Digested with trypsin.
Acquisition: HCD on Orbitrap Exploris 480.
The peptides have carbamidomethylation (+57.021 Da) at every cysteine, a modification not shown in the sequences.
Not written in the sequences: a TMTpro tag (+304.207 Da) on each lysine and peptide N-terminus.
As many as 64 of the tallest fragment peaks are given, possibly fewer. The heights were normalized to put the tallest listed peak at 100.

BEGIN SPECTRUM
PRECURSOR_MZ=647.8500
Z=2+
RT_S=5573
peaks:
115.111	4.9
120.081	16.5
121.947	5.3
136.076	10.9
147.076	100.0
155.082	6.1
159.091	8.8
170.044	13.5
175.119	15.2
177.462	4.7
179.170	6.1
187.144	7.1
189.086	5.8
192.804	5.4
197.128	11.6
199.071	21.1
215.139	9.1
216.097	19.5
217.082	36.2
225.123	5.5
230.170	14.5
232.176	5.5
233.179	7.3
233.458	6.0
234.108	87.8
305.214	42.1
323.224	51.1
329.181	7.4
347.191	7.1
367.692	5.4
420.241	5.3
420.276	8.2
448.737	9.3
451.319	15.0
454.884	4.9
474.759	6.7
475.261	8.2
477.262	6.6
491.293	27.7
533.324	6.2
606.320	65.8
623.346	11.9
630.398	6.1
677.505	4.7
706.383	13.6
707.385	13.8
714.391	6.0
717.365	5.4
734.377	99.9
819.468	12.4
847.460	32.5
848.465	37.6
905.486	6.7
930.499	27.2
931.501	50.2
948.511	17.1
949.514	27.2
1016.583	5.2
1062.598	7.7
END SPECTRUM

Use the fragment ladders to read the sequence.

Given a precursor m/z of 647.8500 and a charge of 2+, the neutral mass equals 1293.685 Da.

y series, C-terminal end first, starting from the mass of water plus a proton (19.018):
y1 147.076: +128.058 = Q
y2 234.108: +87.032 = S
y3 347.191: +113.083 = L/I
Gap from the last y ion to MH+: 947.50 = residues left unassigned

From the N-terminus, the b series, with one proton (1.007) as its origin:
b1 491.293: +490.286 = W with the terminal +304.21
b2 606.320: +115.027 = D
b3 734.377: +128.057 = Q
b4 847.460: +113.083 = L/I
b5 948.511: +101.051 = T
Beyond the last b ion, up to the whole peptide (MH+, less water): 328.17 = residues left unassigned

Sequence matched: WDQLTLSQ (theoretical mass 1293.689 Da). Telling L from I takes more than these masses.

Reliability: confident, 99%
Peak assignments:
147.076 y1
234.108 y2
347.191 y3
491.293 b1
606.320 b2
734.377 b3
847.460 b4
948.511 b5
216.097 y2-18
217.082 y2-17
329.181 y3-18
930.499 b5-18
706.383 a3
819.468 a4
187.144 internal LT-28
197.128 internal LT-18
215.139 internal LT
159.091 imm(W)
305.214 whole tag